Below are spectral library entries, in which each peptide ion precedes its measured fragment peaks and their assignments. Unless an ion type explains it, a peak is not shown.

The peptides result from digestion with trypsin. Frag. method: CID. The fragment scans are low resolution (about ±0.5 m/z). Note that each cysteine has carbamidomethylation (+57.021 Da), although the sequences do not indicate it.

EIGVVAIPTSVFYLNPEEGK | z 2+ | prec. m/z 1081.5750
480.17, 93 (b5-H2O)
551.10, 169 (b6-H2O)
559.03, 92 (y5)
569.05, 163 (b6)
570.15, 69 (b6 iso1)
654.15, 137 (a7)
664.11, 110 (b7-H2O)
673.04, 178 (y6)
682.19, 406 (b7)
683.15, 175 (b7 iso1)
960.37, 56 (y18++)
1048.47, 104 (b11-H2O)
1049.37, 81 (b11-H2O iso1)
1096.21, 103 (y9)
1282.28, 64 (y11)
1480.30, 999 (y13)
1603.60, 57 (b15)
Assignment confidence: 0.99

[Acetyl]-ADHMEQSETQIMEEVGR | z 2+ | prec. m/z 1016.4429
365.97, 833 (b3)
496.98, 513 (b4)
625.99, 916 (b5)
720.11, 999 (y6)
754.00, 861 (b6)
833.16, 631 (y7)
902.27, 999 (y15++)
944.24, 497 (y8-NH3)
952.08, 735 (b8-H2O)
961.29, 786 (y8)
1007.47, 992 (p-H2O++)
Assignment confidence: 0.99

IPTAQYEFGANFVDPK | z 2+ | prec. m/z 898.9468
359.11, 251 (y3)
605.09, 271 (y5)
790.06, 208 (y7)
842.14, 560 (y15++)
847.13, 999 (y8)
848.30, 343 (y8 iso1)
889.95, 824 (p-H2O++)
994.32, 314 (y9)
1123.18, 255 (y10)
1286.21, 246 (y11)
1339.26, 354 (b12)
Assignment confidence: 0.99

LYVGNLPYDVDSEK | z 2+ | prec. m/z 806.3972
277.00, 39 (b2)
415.09, 107 (b4-H2O)
477.93, 121 (y4)
530.06, 118 (b5-NH3)
531.03, 45 (b5-NH3 iso1)
547.10, 40 (b5)
577.04, 66 (y5)
643.17, 341 (b6-NH3)
644.12, 133 (b6-NH3 iso1)
660.17, 268 (b6)
661.14, 115 (b6 iso1)
668.23, 534 (y12++)
692.05, 95 (y6)
796.97, 147 (p-H2O++)
952.10, 999 (y8)
953.12, 618 (y8 iso1)
1035.22, 44 (b9)
1065.16, 124 (y9)
1066.07, 75 (y9 iso1)
1179.27, 56 (y10)
1180.30, 49 (y10 iso1)
1236.28, 231 (y11)
1237.21, 145 (y11 iso1)
1335.28, 50 (y12)
1336.24, 135 (b12)
Assignment confidence: 0.99